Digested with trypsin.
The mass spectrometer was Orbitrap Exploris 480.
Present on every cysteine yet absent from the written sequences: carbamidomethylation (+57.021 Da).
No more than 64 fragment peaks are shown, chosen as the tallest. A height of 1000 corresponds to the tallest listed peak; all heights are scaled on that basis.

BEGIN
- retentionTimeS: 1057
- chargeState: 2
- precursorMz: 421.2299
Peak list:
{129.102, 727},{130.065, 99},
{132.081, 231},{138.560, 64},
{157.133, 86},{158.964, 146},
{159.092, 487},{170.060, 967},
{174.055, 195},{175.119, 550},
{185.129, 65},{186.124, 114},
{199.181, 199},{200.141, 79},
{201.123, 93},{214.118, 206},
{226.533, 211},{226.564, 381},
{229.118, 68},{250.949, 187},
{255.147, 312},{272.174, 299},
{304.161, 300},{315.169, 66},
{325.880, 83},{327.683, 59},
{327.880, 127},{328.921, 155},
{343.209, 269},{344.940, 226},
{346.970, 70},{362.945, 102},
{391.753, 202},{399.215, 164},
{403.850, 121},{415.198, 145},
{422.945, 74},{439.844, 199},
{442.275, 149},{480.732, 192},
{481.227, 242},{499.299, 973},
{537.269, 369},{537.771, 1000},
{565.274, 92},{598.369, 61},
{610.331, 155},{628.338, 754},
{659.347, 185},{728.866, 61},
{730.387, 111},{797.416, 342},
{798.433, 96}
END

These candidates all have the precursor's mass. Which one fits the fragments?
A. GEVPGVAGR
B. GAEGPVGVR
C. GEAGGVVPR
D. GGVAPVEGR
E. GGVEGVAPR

E. Looking at matched b and y ions, we get 2 for A, 1 for B, 2 for C, 4 for D and 7 for E.

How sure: 99%
What each peak is:
m/z 175.119: y1
m/z 186.124: a3
m/z 214.118: b3
m/z 255.147: y2-NH3
m/z 272.174: y2
m/z 343.209: y3
m/z 442.275: y4
m/z 499.299: y5
m/z 610.331: y6-H2O
m/z 628.338: y6